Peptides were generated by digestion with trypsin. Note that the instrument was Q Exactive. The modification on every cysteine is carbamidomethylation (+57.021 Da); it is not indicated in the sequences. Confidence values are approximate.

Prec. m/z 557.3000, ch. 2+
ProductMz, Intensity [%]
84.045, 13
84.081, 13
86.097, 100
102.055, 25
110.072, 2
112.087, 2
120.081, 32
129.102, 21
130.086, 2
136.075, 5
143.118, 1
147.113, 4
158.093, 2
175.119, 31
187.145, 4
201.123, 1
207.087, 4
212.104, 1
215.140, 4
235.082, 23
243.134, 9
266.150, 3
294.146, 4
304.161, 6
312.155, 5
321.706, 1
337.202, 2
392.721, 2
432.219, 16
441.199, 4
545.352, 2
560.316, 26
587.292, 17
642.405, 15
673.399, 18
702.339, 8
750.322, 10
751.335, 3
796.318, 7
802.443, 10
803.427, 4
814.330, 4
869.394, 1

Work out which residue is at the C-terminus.
Arginine, written R.

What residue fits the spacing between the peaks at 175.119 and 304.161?
The distance between the peaks is 129.042, which fits the residue mass of glutamate (E), 129.043.

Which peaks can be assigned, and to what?
y1 at 175.119; y2 at 304.161; y3 at 432.219; y4 at 560.316; y5 at 673.399; y5^2+ at 337.202; y6 at 802.443; b3 at 312.155; b4 at 441.199; y1-NH3 at 158.093; y6-H2O^2+ at 392.721; b3-H2O at 294.146; a1 at 84.045; int SL at 201.123; int LE-CO at 215.140; int LE at 243.134; imm K-NH3 at 84.081; imm L/I at 86.097; imm E at 102.055; imm R-NH3 at 112.087

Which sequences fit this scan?
[-17.0265]-QSLELKQER (99%)